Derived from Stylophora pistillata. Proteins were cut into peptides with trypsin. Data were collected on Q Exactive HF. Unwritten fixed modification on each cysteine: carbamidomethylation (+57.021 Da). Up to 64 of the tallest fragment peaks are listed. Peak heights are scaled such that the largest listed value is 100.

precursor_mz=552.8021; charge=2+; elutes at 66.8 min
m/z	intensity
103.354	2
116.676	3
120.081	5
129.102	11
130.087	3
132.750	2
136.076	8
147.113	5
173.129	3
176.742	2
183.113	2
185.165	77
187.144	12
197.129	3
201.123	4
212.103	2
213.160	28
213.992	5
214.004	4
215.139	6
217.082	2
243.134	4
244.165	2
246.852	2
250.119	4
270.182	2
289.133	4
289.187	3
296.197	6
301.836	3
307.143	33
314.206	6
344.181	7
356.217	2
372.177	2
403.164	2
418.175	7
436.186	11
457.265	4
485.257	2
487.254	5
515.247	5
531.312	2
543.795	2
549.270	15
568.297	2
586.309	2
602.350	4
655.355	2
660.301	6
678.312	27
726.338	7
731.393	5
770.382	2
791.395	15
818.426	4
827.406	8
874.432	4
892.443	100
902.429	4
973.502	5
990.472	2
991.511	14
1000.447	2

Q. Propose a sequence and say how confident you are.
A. IVTLELECK
ID confidence: high

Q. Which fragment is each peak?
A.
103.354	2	?
116.676	3	?
120.081	5	?
129.102	11	y1-H2O
130.087	3	y1-NH3
132.750	2	?
136.076	8	?
147.113	5	y1
173.129	3	int VT-CO
176.742	2	?
183.113	2	int VT-H2O
185.165	77	a2
187.144	12	int TL-CO
197.129	3	int TL-H2O
201.123	4	int VT
212.103	2	?
213.160	28	b2
213.992	5	?
214.004	4	?
215.139	6	int TL
217.082	2	?
243.134	4	int LE
244.165	2	?
246.852	2	?
250.119	4	?
270.182	2	?
289.133	4	y2-H2O
289.187	3	?
296.197	6	b3-H2O
301.836	3	?
307.143	33	y2
314.206	6	b3
344.181	7	int TLE
356.217	2	int LEL
372.177	2	int ELE
403.164	2	int LEC
418.175	7	y3-H2O
436.186	11	y3
457.265	4	int TLEL
485.257	2	int LELE
487.254	5	y8-H2O++
515.247	5	?
531.312	2	?
543.795	2	precursor-H2O++
549.270	15	y4
568.297	2	?
586.309	2	?
602.350	4	?
655.355	2	?
660.301	6	y5-H2O
678.312	27	y5
726.338	7	?
731.393	5	?
770.382	2	?
791.395	15	y6
818.426	4	?
827.406	8	?
874.432	4	y7-H2O
892.443	100	y7
902.429	4	?
973.502	5	y8-H2O
990.472	2	?
991.511	14	y8
1000.447	2	?